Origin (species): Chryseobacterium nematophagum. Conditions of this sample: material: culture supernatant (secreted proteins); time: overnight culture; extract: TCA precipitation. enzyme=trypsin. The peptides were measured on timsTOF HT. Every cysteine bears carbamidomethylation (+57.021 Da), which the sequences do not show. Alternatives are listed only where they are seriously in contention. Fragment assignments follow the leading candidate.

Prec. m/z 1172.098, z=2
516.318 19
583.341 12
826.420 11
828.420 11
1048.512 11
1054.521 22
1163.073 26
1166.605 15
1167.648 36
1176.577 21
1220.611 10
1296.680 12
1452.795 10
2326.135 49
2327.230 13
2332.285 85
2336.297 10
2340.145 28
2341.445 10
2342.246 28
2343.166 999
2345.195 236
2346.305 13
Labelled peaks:
516.318 → y4
1048.512 → y9
1176.577 → y10
826.420 → b7
1054.521 → b9
1163.073 → prec-H2O^2
Peptide: VHVVFDEEVLQNTMGEVLER (very likely)
Mods: none
Monoisotopic mass: 2342.1576 Da
Explained intensity: 6%
Backbone bonds with an ion: 5 of 19
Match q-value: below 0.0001
From protein: 2,3-bisphosphoglycerate-independent phosphoglycerate mutase (gpmI, A0A3M7TFB7)
Location: 305-324
Residues whose order the peaks leave open: V1-E7, E8-V9, N12-E16, V17-R20